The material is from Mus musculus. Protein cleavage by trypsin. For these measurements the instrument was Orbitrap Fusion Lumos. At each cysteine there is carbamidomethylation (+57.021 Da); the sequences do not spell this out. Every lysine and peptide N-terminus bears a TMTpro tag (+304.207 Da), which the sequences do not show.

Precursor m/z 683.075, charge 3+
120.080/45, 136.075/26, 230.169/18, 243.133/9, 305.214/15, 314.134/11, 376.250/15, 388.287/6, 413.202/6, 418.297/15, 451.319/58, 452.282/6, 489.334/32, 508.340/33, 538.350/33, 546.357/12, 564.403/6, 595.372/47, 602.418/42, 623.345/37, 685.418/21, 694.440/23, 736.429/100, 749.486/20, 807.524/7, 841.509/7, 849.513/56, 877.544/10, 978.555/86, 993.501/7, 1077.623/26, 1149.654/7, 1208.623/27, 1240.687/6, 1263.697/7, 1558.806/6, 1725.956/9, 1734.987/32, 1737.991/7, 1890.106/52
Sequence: FGNLIEVYLVSGK [99%]
Mods: only the fixed ones
Calculated monoisotopic mass: 2046.2011 Da
Intensity explained: 59%
Cleavages seen: 11 of 12
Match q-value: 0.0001
Protein match: RNA-binding protein 45 (Rbm45, Q8BHN5)
Residues: 415-427
Protein's organism: Mus musculus
Measured neutral mass: 2046.203 Da
Residues the ladder does not order: G2-N3
Peak identities:
451.319	y1
508.340	y2
595.372	y3
694.440	y4
807.524	y5
452.282	b1
623.345	b3
736.429	b4
849.513	b5
978.555	b6
1077.623	b7
1240.687	b8
243.133	internal IE
120.080	imm(F)
136.075	imm(Y)
305.214	tag ion